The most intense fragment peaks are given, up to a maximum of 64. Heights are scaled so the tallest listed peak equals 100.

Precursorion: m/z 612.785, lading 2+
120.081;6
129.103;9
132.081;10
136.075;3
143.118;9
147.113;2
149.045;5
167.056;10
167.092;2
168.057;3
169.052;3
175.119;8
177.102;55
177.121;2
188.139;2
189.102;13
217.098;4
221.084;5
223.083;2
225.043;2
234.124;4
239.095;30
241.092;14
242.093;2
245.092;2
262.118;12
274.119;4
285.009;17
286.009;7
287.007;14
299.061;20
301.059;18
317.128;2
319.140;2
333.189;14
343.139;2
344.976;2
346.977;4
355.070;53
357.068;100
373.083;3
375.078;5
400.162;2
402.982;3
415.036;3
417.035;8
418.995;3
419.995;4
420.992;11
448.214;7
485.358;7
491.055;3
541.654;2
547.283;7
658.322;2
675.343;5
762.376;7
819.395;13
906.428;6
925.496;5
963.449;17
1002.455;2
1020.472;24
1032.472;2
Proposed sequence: (+57.02)-FGGSGSQVDSAR
Reliability: 85%
Formula: C49H77N17O20; Calculated monoisotopic mass: 1223.5531 Da; Measured neutral mass: 1223.555 Da
Peak annotations:
120.081;6 <imm. F>
129.103;9 <?>
132.081;10 <?>
136.075;3 <?>
143.118;9 <?>
147.113;2 <?>
149.045;5 <?>
167.056;10 <?>
167.092;2 <?>
168.057;3 <?>
169.052;3 <?>
175.119;8 <y1>
177.102;55 <a1>
177.121;2 <?>
188.139;2 <?>
189.102;13 <?>
217.098;4 <?>
221.084;5 <?>
223.083;2 <?>
225.043;2 <?>
234.124;4 <a2>
239.095;30 <?>
241.092;14 <?>
242.093;2 <?>
245.092;2 <?>
262.118;12 <b2>
274.119;4 <?>
285.009;17 <?>
286.009;7 <?>
287.007;14 <?>
299.061;20 <?>
301.059;18 <?>
317.128;2 <?>
319.140;2 <b3>
333.189;14 <y3>
343.139;2 <?>
344.976;2 <?>
346.977;4 <?>
355.070;53 <?>
357.068;100 <?>
373.083;3 <?>
375.078;5 <?>
400.162;2 <?>
402.982;3 <?>
415.036;3 <?>
417.035;8 <?>
418.995;3 <?>
419.995;4 <?>
420.992;11 <?>
448.214;7 <y4>
485.358;7 <?>
491.055;3 <?>
541.654;2 <?>
547.283;7 <y5>
658.322;2 <y6-NH3>
675.343;5 <y6>
762.376;7 <y7>
819.395;13 <y8>
906.428;6 <y9>
925.496;5 <?>
963.449;17 <y10>
1002.455;2 <y11-H2O>
1020.472;24 <y11>
1032.472;2 <?>

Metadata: The digestion used trypsin. The mass spectrometer used was Q Exactive HF, with HCD as the fragmentation method.